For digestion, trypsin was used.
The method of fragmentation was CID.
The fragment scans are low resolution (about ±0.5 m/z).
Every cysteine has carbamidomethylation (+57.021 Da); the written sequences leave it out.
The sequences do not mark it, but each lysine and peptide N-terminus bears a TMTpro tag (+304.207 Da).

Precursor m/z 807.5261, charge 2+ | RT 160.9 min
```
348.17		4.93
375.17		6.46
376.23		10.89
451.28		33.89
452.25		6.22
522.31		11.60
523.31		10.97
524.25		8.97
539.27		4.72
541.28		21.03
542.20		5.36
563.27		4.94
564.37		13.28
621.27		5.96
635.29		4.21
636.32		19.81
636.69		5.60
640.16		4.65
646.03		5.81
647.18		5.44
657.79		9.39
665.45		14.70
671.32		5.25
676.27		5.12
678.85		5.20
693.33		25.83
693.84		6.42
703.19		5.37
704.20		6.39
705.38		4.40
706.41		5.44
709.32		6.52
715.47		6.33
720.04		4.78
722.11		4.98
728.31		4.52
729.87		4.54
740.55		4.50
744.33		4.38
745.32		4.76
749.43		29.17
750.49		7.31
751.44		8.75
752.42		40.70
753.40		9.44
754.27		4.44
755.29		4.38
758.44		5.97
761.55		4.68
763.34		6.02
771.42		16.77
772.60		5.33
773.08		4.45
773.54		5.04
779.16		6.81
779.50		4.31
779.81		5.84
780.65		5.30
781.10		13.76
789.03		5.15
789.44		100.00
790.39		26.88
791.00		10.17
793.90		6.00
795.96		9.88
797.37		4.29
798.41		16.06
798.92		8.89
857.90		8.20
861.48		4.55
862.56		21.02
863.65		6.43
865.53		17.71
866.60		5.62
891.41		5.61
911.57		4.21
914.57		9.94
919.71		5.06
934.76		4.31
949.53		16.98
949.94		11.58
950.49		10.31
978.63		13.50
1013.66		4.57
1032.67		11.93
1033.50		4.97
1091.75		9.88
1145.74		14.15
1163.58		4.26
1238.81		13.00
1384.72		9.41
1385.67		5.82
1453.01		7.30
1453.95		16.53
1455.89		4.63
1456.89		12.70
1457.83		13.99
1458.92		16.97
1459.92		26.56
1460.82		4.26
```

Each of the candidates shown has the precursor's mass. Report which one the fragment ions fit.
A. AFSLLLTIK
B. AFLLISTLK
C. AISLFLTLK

Answer: B
b and y ions that find a matching peak: 10 for A, 15 for B and 8 for C.

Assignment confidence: 0.99
Labelled peaks: 348.17 a1, 376.23 b1, 451.28 y1, 452.25 y1 iso1, 523.31 b2, 564.37 y2, 636.32 b3, 665.45 y3, 749.43 b4, 750.49 b4 iso1, 752.42 y4, 753.40 y4 iso1, 798.41 parent-H2O++, 862.56 b5, 863.65 b5 iso1, 865.53 y5, 866.60 y5 iso1, 949.53 b6, 978.63 y6, 1032.67 b7-H2O, 1033.50 b7-H2O iso1, 1091.75 y7, 1145.74 b8-H2O, 1238.81 y8